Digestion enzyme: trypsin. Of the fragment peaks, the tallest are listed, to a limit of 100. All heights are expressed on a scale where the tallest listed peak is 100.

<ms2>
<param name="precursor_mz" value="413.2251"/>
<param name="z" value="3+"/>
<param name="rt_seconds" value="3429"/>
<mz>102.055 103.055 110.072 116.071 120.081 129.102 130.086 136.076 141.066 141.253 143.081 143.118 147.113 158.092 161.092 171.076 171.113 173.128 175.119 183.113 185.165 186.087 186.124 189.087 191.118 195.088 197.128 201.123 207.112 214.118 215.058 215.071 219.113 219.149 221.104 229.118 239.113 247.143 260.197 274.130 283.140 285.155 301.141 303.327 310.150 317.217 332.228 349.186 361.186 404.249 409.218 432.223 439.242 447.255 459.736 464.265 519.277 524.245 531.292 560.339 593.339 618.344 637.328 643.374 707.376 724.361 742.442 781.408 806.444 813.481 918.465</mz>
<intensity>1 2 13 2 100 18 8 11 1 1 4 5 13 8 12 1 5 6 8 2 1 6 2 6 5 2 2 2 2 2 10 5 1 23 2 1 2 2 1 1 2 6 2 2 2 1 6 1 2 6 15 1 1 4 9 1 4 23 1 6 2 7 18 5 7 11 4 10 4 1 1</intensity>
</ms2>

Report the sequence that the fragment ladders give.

Precursor at m/z 413.2251 and 3+, hence neutral mass 1236.653 Da.

y ladder (C-terminus first), start = water + proton (19.018):
y1 147.113: +128.095 = K
y3 332.228: +185.115 = possibly G + K (order not shown)
y4 447.255: +115.027 = D
y5 560.339: +113.084 = L/I
y6 707.376: +147.037 = M(+15.99)
y7 806.444: +99.068 = V
MH+ - last y ion: 431.22 = an unresolved gap

b-ion series, N-terminus onward, starting at 1.007 (a proton):
b2 247.143: +246.136 = possibly F + V (order not shown)
b3 361.186: +114.043 = N
b4 432.223: +71.037 = A
b5 531.292: +99.069 = V

From these steps alone: [246.136]NAVM(ox)LD[185.115]K. L is written for L/I.

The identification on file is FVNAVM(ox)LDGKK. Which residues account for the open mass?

The gap of 246.136 is FV, calculated 246.137.
The gap of 185.115 is GK, calculated 185.116.
Peptide mass: 1236.654 Da (calculated).

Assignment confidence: near certain, 99%
Ion assignments:
* 120.081 = F immonium
* 219.149 = a2
* 129.102 = y1-H2O
* 147.113 = y1
* 130.086 = y1-NH3
* 707.376 = y6
* 560.339 = y5
* 332.228 = y3
* 285.155 = internal VNA
* 643.374 = y6-CH4SO
* 742.442 = y7-CH4SO
* 447.255 = y4
* 806.444 = y7
* 361.186 = b3
* 247.143 = b2
* 439.242 = y8++
* 531.292 = b5
* 432.223 = b4
* 813.481 = y8-CH4SO